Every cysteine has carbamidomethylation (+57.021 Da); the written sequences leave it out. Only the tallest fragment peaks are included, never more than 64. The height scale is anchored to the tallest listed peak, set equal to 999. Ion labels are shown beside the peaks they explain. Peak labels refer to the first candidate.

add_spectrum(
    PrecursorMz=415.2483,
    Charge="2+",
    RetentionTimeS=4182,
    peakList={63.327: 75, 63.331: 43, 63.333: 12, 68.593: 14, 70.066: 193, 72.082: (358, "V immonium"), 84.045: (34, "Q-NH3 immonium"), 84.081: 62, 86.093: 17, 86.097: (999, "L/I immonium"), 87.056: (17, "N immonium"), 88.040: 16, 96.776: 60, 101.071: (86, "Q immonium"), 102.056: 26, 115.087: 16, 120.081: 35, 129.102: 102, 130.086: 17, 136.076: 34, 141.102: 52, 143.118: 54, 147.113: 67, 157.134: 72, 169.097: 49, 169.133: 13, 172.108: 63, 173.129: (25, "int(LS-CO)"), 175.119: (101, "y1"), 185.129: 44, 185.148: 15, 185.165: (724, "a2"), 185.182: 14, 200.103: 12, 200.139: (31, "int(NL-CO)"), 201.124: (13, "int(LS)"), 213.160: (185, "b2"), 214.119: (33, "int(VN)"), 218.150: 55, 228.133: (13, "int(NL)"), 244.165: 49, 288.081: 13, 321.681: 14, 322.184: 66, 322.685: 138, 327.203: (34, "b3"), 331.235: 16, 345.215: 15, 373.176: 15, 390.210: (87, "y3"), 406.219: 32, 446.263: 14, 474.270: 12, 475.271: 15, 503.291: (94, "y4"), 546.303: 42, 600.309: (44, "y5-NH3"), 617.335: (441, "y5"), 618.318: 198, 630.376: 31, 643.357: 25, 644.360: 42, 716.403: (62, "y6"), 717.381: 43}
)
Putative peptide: LVNLSQR
Probability: 95%
Chemical formula: C35H64N12O11; Error: +0.4 ppm; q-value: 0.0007

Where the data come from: Experimental condition: organism: Synechococcus; treatment: cyanophage infection. Protease used: trypsin. The spectra come from Q Exactive, and fragmentation was by HCD.